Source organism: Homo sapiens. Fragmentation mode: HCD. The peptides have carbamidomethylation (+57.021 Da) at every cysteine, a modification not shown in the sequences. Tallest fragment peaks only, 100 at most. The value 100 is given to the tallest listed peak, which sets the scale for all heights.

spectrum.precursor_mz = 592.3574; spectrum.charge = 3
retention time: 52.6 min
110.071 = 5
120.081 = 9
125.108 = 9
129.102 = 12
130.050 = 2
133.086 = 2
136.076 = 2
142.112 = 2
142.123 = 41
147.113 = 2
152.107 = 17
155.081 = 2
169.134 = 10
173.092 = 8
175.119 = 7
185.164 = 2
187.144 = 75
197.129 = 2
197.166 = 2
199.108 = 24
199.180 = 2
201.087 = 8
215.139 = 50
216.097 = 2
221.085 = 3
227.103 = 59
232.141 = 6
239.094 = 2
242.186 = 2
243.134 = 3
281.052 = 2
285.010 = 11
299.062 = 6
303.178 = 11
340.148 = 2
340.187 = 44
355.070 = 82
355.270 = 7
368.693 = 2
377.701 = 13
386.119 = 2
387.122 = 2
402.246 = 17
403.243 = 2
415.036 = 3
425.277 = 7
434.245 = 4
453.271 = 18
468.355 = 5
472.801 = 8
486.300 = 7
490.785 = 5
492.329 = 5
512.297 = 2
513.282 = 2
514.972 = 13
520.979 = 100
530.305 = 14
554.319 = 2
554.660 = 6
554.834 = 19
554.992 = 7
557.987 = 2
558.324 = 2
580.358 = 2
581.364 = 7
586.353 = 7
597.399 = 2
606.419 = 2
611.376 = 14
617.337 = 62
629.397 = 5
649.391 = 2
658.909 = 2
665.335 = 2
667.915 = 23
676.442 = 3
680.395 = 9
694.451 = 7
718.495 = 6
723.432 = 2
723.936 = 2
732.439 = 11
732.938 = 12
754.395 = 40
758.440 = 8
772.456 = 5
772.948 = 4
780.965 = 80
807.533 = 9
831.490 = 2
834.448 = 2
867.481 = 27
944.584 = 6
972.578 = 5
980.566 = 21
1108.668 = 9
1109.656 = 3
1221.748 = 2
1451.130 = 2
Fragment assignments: 175.119 = y1, 232.141 = y2, 303.178 = y3, 402.246 = y4, 530.305 = y5, 617.337 = y6, 754.395 = y7, 377.701 = y7 2+, 867.481 = y8, 434.245 = y8 2+, 980.566 = y9, 490.785 = y9 2+, 1108.668 = y10, 554.834 = y10 2+, 1221.748 = y11, 611.376 = y11 2+, 667.915 = y12 2+, 732.439 = y13 2+, 780.965 = y14 2+, 520.979 = y14 3+, 831.490 = y15 2+, 554.660 = y15 3+, 215.139 = b2, 554.319 = b5, 513.282 = y5-NH3, 368.693 = y7-H2O 2+, 658.909 = y12-H2O 2+, 723.432 = y13-H2O 2+, 197.129 = b2-H2O, 649.391 = b6-H2O, 187.144 = a2, 586.353 = p-H2O 3+, 199.108 = internal TP, 216.097 = internal SQ, 227.103 = internal PE, 242.186 = internal LK, 243.134 = internal EL, 340.187 = internal PEL, 355.270 = internal LLK, 453.271 = internal PELL, 468.355 = internal LLKI, 492.329 = internal KILH, 581.364 = internal PELLK, 694.451 = internal PELLKI, 110.071 = immonium H, 554.992 = y15 3+ M+1, 723.936 = y13-H2O 2+ M+1, 732.938 = y13 2+ M+1
Potential peptides: {"LTPELLKILHSQVAGR": "secure"}
Mods: none | Elemental formula: C80H139N23O22 | Share of listed intensity explained: 70% | Observed mass: 1774.050 Da | Residues whose order the peaks leave open: none